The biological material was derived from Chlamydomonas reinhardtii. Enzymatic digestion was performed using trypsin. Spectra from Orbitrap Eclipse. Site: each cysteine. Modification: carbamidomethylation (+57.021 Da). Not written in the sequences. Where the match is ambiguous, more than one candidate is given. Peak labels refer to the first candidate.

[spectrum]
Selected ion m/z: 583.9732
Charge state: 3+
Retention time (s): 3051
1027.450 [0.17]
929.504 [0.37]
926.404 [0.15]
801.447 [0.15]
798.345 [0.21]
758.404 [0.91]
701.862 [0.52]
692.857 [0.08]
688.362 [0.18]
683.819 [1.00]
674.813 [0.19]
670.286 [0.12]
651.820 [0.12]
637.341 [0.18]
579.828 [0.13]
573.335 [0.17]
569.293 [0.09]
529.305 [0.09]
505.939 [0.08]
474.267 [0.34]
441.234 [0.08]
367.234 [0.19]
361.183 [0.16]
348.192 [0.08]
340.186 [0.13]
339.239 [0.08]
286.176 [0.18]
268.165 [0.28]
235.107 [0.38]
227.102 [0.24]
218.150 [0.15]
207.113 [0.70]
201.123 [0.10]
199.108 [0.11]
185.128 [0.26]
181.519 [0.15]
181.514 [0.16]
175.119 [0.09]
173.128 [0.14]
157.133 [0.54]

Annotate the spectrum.
175.119 (y1), 361.183 (y3), 474.267 (y4), 573.335 (y5), 688.362 (y6), 801.447 (y7), 929.504 (y9), 529.305 (y10++), 579.828 (y11++), 637.341 (y12++), 701.862 (y13++), 758.404 (y14++), 505.939 (y14+++), 235.107 (b2), 348.192 (b3), 692.857 (y13-H2O++), 207.113 (a2), 157.133 (int AL-CO), 185.128 (int AL)

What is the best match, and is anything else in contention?
  AYLEDTKGALDVLADR (99%)